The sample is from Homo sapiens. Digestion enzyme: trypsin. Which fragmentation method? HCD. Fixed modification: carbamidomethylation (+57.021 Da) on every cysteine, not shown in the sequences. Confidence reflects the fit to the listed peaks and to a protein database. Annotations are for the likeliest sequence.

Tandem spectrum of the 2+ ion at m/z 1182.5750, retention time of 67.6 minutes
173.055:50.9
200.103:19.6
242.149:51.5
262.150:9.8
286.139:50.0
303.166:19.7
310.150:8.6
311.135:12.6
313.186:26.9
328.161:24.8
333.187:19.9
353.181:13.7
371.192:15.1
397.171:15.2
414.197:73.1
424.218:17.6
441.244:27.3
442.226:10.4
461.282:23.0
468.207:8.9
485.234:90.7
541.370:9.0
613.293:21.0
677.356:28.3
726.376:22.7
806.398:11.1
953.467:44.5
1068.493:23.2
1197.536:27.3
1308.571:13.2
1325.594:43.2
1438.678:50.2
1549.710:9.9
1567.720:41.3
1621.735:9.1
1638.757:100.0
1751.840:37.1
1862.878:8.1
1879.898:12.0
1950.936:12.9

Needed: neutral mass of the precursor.
Neutral mass = 2 × (m/z − 1.00728) = 2363.135 Da.

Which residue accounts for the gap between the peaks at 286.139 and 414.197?
The gap comes to 128.058. The residue that fits is glutamine (Q), residue mass 128.059.

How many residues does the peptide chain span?
20 amino acid residues.

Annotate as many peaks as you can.
262.150 is y(2) | 333.187 is y(3) | 461.282 is y(4) | 677.356 is y(6) | 806.398 is y(7) | 953.467 is y(8) | 1068.493 is y(9) | 1197.536 is y(10) | 1325.594 is y(11) | 1438.678 is y(12) | 1567.720 is y(13) | 1638.757 is y(14) | 1751.840 is y(15) | 1879.898 is y(16) | 1950.936 is y(17) | 173.055 is b(1) | 286.139 is b(2) | 414.197 is b(3) | 485.234 is b(4) | 613.293 is b(5) | 726.376 is b(6) | 1308.571 is y(11)-NH3 | 1549.710 is y(13)-H2O | 1621.735 is y(14)-NH3 | 1862.878 is y(16)-NH3 | 397.171 is b(3)-NH3 | 468.207 is b(4)-NH3 | 200.103 is int QA | 242.149 is int LQ | 313.186 is int LQA | 328.161 is int QAQ | 353.181 is int ELQ-H2O | 371.192 is int ELQ | 441.244 is int LQAQ | 442.226 is int QIAE

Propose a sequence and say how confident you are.
[Carbamyl]-ELQAQIAELQEDFESEKASR [firm, 99%]

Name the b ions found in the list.
b1, b2, b3, b4, b5 and b6.